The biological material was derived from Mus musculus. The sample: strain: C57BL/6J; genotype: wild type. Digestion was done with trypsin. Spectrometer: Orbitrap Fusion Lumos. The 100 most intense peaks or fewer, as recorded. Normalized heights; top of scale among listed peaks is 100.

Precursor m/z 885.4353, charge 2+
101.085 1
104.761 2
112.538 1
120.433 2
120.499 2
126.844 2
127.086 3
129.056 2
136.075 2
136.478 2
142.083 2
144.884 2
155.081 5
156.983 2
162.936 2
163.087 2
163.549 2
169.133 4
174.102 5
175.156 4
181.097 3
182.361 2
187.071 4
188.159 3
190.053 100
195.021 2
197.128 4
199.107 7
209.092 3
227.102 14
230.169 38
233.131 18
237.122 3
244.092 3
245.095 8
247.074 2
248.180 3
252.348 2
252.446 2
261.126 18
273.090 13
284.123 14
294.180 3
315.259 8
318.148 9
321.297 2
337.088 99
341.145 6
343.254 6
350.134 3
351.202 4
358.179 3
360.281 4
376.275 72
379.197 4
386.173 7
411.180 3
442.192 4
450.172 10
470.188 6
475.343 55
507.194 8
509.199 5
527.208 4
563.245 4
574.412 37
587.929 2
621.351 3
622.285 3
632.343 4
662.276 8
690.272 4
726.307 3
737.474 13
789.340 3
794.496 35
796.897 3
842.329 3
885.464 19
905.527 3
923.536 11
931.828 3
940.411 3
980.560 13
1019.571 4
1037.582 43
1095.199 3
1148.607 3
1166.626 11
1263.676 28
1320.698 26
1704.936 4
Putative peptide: [Acetyl]-M[Oxidation]M[Oxidation]LGPEGGEGYVVK[TMT6plex], 0.99
Elemental formula: C74[13C]4H125N16[15N]O25S2 | Precursor mass error: -1.0 ppm | Cleavages seen: 13 of 13 | Species: Mus musculus | Measured neutral mass: 1768.856 Da
Peak assignments: 376.28 y1, 475.34 y2, 574.41 y3, 737.47 y4, 794.50 y5, 923.54 y6, 980.56 y7, 1037.58 y8, 1166.63 y9, 1263.68 y10, 632.34 y10++, 1320.70 y11, 190.05 b1, 337.09 b2, 450.17 b3, 507.19 b4, 905.53 y6-H2O, 1019.57 y8-H2O, 1148.61 y9-H2O, 273.09 b2-CH4SO, 386.17 b3-CH4SO, 726.31 b7-CH4SO, 127.09 int. GP-CO, 155.08 int. GP, 187.07 int. EG, 199.11 int. PE-CO, 209.09 int. PE-H2O, 227.10 int. PE, 233.13 int. M[Oxidation]L-CO, 244.09 int. EGG, 261.13 int. M[Oxidation]L, 284.12 int. GPE, 318.15 int. M[Oxidation]LG, 341.15 int. GPEG, 350.13 int. EGY, 470.19 int. PEGGE, 527.21 int. PEGGEG, 136.08 imm. Y, 230.17 intact tag